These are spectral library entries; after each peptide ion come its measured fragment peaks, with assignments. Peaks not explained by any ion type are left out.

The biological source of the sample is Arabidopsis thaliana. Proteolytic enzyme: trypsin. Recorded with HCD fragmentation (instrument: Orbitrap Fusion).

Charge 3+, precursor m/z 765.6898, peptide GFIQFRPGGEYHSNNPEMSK
110.07	79	imm. H
120.08	43	imm. F
129.10	49	y1-H2O
130.09	29	y1-NH3
136.08	29	imm. Y
147.11	43	y1
177.10	100	a2
199.11	17	internal PE-CO
205.10	52	b2
216.13	24	y2-H2O
227.10	27	internal PE
234.14	91	y2
242.15	24	internal IQ
318.18	22	b3
358.14	20	internal PEM
365.19	60	y3
522.23	42	y9²⁺
591.28	65	y5
593.30	16	b5
603.77	20	y10²⁺
695.34	21	b12²⁺
697.66	25	y18³⁺
705.32	16	y6
738.86	14	b13²⁺
749.41	18	b6
759.69	18	parent-H2O³⁺
760.02	37	parent-NH3³⁺
773.83	23	y14²⁺
819.37	24	y7
844.39	29	b15-NH3²⁺
852.90	63	b15²⁺
853.40	88	b15²⁺ M+1
901.42	18	b16²⁺
906.40	77	y8
925.42	35	y16²⁺
957.44	20	b17-NH3²⁺
965.95	42	b17²⁺
980.93	32	y17-NH3²⁺
989.45	23	y17²⁺
989.95	46	y17²⁺ M+1
1037.49	19	y18-NH3²⁺
1043.46	29	y9
1045.98	29	y18²⁺
1061.55	25	a10
1089.55	81	b10
1224.61	34	a11
1252.61	69	b11
1389.68	20	b12
Conf.: 0.99